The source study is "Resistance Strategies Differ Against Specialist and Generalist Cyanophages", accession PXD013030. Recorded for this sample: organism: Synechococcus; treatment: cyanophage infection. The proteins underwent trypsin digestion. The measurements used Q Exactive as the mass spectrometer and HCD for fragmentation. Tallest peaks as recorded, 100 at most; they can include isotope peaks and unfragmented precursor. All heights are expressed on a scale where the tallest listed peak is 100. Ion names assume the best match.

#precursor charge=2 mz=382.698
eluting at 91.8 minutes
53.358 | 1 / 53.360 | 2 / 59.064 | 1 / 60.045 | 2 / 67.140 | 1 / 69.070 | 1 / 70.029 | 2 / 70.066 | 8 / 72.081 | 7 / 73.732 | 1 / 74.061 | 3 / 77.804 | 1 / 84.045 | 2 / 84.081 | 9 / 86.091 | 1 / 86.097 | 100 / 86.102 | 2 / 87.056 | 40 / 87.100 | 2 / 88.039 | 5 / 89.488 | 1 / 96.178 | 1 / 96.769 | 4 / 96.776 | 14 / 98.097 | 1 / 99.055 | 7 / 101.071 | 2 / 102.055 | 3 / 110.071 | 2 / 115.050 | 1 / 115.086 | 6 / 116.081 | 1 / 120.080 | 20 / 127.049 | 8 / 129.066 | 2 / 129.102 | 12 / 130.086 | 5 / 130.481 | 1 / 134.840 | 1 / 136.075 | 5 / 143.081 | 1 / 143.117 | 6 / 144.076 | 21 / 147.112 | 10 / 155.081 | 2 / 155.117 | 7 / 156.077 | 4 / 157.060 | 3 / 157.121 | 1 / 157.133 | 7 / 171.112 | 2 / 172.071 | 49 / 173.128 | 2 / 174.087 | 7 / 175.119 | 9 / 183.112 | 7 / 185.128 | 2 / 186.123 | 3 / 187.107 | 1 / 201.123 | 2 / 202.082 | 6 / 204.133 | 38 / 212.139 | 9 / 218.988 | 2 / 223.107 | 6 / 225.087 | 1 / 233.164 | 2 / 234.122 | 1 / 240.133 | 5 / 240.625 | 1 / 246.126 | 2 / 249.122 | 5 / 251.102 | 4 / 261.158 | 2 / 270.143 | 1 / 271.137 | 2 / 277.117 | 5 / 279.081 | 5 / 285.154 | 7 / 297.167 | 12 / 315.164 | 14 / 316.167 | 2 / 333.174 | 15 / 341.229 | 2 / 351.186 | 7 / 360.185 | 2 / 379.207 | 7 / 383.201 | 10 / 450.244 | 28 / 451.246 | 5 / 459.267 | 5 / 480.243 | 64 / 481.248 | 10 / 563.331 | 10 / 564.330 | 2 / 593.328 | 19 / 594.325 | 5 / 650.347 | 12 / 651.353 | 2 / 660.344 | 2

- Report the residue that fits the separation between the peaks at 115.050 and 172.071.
  Gap 57.021: glycine (G), residue mass 57.021.

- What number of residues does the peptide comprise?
  Number of residues: 7.

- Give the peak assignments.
  147.112 [y1], 204.133 [y2], 333.174 [y3], 480.243 [y4], 240.625 [y4 2+], 593.328 [y5], 297.167 [y5 2+], 650.347 [y6], 115.050 [b1], 172.071 [b2], 285.154 [b3], 129.102 [y1-H2O], 130.086 [y1-NH3], 186.123 [y2-H2O], 187.107 [y2-NH3], 315.164 [y3-H2O], 87.056 [a1], 144.076 [a2], 143.117 [internal GL-CO], 171.112 [internal GL], 233.164 [internal LF-CO], 249.122 [internal FE-CO], 261.158 [internal LF], 277.117 [internal FE], 84.045 [E-H2O immonium], 84.081 [K-NH3 immonium], 86.097 [L/I immonium], 102.055 [E immonium], 120.080 [F immonium], 87.100 [L/I immonium 13C], 316.167 [y3-H2O 13C], 481.248 [y4 13C], 651.353 [y6 13C]

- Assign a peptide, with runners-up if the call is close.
  - [Carbamidomethyl]-GGLFEGK, 0.90

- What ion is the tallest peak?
  The peak at m/z 86.097 is L/I immonium: the immonium ion of leucine or isoleucine.

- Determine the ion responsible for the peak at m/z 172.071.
  The annotation at m/z 172.071 is b2, which stands for the first 2 residues (GG), charge 1+.

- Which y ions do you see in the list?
  y1, y2, y3, y4, y5 and y6.

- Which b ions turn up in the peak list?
  b1, b2 and b3.